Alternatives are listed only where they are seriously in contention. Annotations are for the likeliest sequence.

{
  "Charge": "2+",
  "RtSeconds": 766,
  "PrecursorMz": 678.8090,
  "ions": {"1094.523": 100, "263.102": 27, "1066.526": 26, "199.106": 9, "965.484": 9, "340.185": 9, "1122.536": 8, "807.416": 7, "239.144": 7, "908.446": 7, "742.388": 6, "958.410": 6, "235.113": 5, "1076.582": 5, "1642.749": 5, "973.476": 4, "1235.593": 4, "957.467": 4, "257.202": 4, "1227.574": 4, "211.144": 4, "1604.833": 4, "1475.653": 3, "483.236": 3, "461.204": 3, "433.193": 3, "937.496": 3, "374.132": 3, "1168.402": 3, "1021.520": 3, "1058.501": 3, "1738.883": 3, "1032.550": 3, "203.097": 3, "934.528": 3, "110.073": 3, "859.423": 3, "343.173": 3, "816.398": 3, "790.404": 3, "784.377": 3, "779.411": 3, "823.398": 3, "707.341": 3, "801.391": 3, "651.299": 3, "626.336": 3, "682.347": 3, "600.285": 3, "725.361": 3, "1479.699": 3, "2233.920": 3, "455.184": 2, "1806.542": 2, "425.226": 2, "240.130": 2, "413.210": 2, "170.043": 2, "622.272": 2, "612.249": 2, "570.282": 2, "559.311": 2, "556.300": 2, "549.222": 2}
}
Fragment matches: y2-CH4SO 199.106; b2 235.113; y2 263.102; y3-H2O 374.132; b9(2+) 483.236; a7 779.411; b7-NH3 790.404; b7 807.416; b8 908.446; a9 937.496; y9-CH4SO 957.467; b9 965.484; a10 1066.526; b10 1094.523; y10 1122.536
Possible sequences:
1. SFTVRTDTGEPM(ox): very likely
PTMs: oxidation on M12 | Calculated monoisotopic mass: 1355.6027 Da | Mass error: +0.5 ppm | Backbone bonds with an ion: 5 of 11 | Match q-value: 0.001 | From protein: Heat shock protein HSP 90-alpha (HSP90AA1, P07900) | Protein's organism: Homo sapiens | Residues whose order the peaks leave open: S1-F2, T3-D7, P11-M12

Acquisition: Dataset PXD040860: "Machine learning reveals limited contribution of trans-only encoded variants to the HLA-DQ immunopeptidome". The sample was sourced from Homo sapiens. Sample conditions: run type: fraction series; strain: IHW09093; material: HLA-homozygous B lymphoblastoid cells; medium: RPMI with 15% fetal bovine serum and sodium pyruvate; extract: HLA-DQ-bound peptides (SPVL3 antibody affinity eluate); fraction: RP-HPLC fraction 19. No digest: the peptides were measured without adding a protease. Acquisition was done on TripleTOF 5600.